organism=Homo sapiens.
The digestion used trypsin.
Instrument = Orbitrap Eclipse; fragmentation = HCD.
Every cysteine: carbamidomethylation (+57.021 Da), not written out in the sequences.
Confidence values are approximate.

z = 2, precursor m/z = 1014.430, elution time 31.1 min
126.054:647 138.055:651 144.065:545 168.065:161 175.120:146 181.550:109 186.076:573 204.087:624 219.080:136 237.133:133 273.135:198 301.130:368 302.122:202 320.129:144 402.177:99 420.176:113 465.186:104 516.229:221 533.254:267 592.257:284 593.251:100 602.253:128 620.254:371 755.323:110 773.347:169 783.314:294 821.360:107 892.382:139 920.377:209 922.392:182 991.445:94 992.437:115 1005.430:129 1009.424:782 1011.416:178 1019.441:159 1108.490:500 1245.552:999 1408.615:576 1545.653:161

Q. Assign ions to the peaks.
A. 175.12 is y1 +R, 533.25 is y4 +PTC, 922.39 is y7 +TCQ, 1009.42 is y8 +S, 1108.49 is y9 +V, 1245.55 is y10 +H, 1408.62 is y11 +Y, 773.35 is y12(2+) +H, 219.08 is b2 +SM, 320.13 is b3 +T, 620.25 is b5 +YH, 783.31 is b6 +Y, 920.38 is b7 +H, 1019.44 is b8 +V, 516.23 is y4-17, 302.12 is b3-18, 465.19 is b4-18, 592.26 is a5, 755.32 is a6, 892.38 is a7, 991.45 is a8, 1005.43 is prec-18(2+), 273.14 is int. YH-28, 301.13 is int. YH, 402.18 is int. TYH

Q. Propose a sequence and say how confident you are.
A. SMTYHYHVSTCQPTCR - confident

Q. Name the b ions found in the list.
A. b2, b3, b5, b6, b7 and b8.